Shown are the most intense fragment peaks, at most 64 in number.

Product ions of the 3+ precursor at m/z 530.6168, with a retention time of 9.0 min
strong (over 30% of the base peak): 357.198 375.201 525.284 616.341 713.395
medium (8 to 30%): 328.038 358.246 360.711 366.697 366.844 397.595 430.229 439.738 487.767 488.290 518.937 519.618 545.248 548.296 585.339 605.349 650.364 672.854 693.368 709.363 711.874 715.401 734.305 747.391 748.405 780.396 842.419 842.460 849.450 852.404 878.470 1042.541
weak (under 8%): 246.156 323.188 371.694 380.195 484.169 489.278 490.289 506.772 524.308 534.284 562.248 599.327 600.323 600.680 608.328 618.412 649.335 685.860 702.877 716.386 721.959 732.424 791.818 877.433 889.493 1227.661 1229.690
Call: PAGHKGTVEPQLEAR [99%]
Formula: C68H112N22O22
Theoretical neutral mass: 1588.8322 Da
Mass error: -2.3 ppm
Backbone bonds with an ion: 9 of 14
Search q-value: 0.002
Order not fixed by the main ion series: P1-H4, K5-G6, A14-R15
Identified fragments: y2 at 246.156; y3 at 375.201; y4 at 488.290; y5 at 616.341; y6 at 713.395; y6++ at 357.198; y9 at 1042.541; y11 at 1227.661; b6 at 548.296; b7 at 649.335; b8 at 748.405; b12++ at 608.328; b13++ at 672.854; y13-NH3++ at 702.877; b9-H2O++ at 430.229; b12-H2O++ at 599.327

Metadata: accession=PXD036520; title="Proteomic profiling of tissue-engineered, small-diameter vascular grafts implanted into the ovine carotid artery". Species sampled: Ovis aries. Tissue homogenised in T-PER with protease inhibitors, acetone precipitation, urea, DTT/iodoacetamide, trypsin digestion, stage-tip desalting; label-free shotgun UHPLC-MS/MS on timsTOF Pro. Protease used: trypsin. Data acquired on timsTOF Pro.